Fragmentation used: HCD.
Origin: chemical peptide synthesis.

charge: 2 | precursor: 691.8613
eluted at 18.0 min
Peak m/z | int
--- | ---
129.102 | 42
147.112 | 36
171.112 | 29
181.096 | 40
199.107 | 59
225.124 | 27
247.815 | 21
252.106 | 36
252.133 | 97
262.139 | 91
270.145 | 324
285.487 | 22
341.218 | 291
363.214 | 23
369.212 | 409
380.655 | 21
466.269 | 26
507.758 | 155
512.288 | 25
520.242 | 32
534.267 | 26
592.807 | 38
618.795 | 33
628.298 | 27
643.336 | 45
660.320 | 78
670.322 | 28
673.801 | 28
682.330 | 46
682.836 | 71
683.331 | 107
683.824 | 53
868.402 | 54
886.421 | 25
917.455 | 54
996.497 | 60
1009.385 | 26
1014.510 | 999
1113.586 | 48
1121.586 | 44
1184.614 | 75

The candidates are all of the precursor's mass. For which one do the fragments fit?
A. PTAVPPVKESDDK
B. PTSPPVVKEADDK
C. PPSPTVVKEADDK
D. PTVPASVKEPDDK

Pick A, PTAVPPVKESDDK. Matched b and y ions by option: 14 for A, 7 for B, 4 for C and 9 for D.

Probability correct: 0.99
Labelled peaks:
129.102  y1-H2O
147.112  y1
171.112  a2
181.096  b2-H2O
199.107  b2
252.133  b3-H2O
262.139  y2
270.145  b3
341.218  a4
369.212  b4
466.269  b5
507.758  y9++
592.807  y11++
643.336  y12++
917.455  y8
996.497  y9-H2O
1014.510  y9
1113.586  y10
1121.586  b11
1184.614  y11